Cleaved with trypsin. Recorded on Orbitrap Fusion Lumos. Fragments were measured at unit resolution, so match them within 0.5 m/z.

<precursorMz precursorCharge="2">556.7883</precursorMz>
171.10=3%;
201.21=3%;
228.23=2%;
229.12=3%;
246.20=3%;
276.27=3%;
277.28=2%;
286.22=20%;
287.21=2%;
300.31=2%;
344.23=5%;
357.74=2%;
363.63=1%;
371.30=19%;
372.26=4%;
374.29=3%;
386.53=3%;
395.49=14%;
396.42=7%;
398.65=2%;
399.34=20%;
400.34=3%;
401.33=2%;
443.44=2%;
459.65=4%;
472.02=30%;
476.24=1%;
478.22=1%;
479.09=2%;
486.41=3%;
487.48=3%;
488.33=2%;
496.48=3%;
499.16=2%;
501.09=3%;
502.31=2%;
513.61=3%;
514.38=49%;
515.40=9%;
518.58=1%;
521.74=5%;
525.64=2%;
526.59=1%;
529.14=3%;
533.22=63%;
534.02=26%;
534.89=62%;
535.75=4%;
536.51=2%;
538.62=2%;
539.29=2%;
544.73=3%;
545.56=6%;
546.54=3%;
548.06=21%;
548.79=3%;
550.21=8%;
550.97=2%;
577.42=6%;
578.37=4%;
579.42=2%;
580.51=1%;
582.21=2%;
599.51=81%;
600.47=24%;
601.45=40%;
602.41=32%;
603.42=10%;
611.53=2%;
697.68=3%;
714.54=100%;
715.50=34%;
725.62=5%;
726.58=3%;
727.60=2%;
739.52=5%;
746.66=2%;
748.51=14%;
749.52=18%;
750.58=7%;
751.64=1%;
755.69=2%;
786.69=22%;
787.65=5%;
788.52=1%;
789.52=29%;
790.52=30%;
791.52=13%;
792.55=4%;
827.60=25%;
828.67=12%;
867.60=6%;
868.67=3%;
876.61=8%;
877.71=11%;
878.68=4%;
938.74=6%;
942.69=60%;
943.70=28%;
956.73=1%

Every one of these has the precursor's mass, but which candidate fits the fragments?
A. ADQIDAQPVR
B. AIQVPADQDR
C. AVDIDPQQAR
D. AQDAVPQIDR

The answer is AVDIDPQQAR, option C.

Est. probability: 0.99
Interpreted peaks:
b3	286.22
y5 2+	300.31
a4	371.30
y3	374.29
b4	399.34
b4 isotope	400.34
y8 2+	472.02
a5	486.41
b5-H2O	496.48
b5	514.38
b5 isotope	515.40
parent-H2O 2+	548.06
y5	599.51
y5 isotope	600.47
b6	611.53
y6	714.54
y6 isotope	715.50
b7	739.52
y7	827.60
y7 isotope	828.67
b8	867.60
b8 isotope	868.67
b9	938.74
y8	942.69
y8 isotope	943.70